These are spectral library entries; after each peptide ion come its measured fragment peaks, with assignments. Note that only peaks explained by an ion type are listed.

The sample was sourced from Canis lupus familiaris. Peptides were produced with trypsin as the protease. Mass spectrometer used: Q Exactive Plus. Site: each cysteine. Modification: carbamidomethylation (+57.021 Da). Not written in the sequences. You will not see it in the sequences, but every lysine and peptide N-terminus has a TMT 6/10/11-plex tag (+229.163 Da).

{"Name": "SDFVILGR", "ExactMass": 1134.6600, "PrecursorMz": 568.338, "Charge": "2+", "peak_mz": [112.087, 120.081, 158.092, 175.119, 215.114, 230.170, 232.140, 317.202, 328.197, 345.226, 432.229, 579.297, 650.371, 678.366, 704.445, 791.449], "y": [15, 83, 27, 66, 17, 100, 11, 8, 11, 8, 40, 39, 11, 60, 32, 27], "ion": ["R-NH3 immonium", "F immonium", "y1-NH3", "y1", "y2-NH3", "whole tag", "y2", "b1", "y3-NH3", "y3", "b2", "b3", "a4", "b4", "y6", "b5"]}
Match probability: 99%

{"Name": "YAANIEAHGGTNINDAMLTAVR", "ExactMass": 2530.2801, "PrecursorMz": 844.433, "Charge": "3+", "peak_mz": [102.055, 110.072, 136.076, 175.119, 181.109, 195.087, 209.103, 230.170, 365.240, 393.233, 464.272, 535.305, 550.288, 578.800, 607.315, 649.350, 714.857, 761.439, 762.432, 771.402, 785.398, 838.431, 876.455, 891.477, 962.515, 990.497, 1103.579, 1217.633, 1375.711, 1432.723], "y": [6, 100, 6, 17, 5, 8, 6, 43, 5, 8, 6, 7, 7, 10, 5, 38, 9, 18, 23, 5, 6, 7, 6, 32, 27, 14, 6, 7, 8, 25], "ion": ["E immonium", "H immonium", "Y immonium", "y1", "internal AH-CO", "internal HG", "internal AH", "whole tag", "a1", "b1", "b2", "b3", "b8++", "b9++", "b10++", "b4", "b12++", "y7", "b5", "b13++", "y15++", "p-H2O+++", "y8", "b6", "b7", "y9", "y10", "y11", "y13", "y14"]}
Match probability: 99%

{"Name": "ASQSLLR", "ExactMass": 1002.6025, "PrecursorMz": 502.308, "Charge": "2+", "peak_mz": [112.087, 158.092, 175.119, 230.170, 271.176, 273.212, 301.209, 493.303, 516.297, 585.318, 603.328, 688.417, 703.407, 716.413, 829.495], "y": [10, 19, 100, 100, 16, 11, 12, 9, 19, 11, 52, 14, 9, 32, 10], "ion": ["R-NH3 immonium", "y1-NH3", "y1", "whole tag", "y2-NH3", "a1", "b1", "p-H2O++", "b3", "b4-H2O", "b4", "a5", "y6", "b5", "b6"]}
Match probability: 95%

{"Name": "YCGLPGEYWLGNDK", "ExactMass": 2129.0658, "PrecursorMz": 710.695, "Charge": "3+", "peak_mz": [102.055, 133.043, 136.076, 155.082, 159.092, 230.170, 284.124, 376.276, 393.234, 447.187, 491.303, 605.348, 610.285, 645.340, 662.368, 695.375, 723.370, 775.451, 877.440, 978.494, 1006.486, 1169.551], "y": [10, 16, 57, 11, 100, 58, 24, 66, 6, 6, 8, 12, 18, 7, 65, 20, 55, 18, 8, 7, 30, 25], "ion": ["E immonium", "C(cam) immonium", "Y immonium", "internal PG", "W immonium", "whole tag", "internal PGE", "y1", "b1", "internal PGEY", "y2", "y3", "b3", "y4-NH3", "y4", "a4", "b4", "y5", "b6", "a7", "b7", "b8"]}
Match probability: 99%

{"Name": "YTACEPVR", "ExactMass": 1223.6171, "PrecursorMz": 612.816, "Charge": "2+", "peak_mz": [102.055, 112.087, 133.043, 158.092, 169.133, 175.119, 197.128, 230.170, 257.161, 354.213, 365.237, 371.240, 393.233, 494.282, 565.318, 697.353, 725.349, 731.352, 826.397, 832.395, 854.391, 951.436, 1050.503], "y": [20, 9, 21, 18, 25, 100, 18, 82, 13, 42, 14, 68, 23, 17, 25, 13, 28, 10, 19, 25, 61, 7, 8], "ion": ["E immonium", "R-NH3 immonium", "C(cam) immonium", "y1-NH3", "internal PV-CO", "y1", "internal PV", "whole tag", "y2-NH3", "y3-NH3", "a1", "y3", "b1", "b2", "b3", "a4", "b4", "y6", "a5", "y7", "b5", "b6", "b7"]}
Match probability: 99%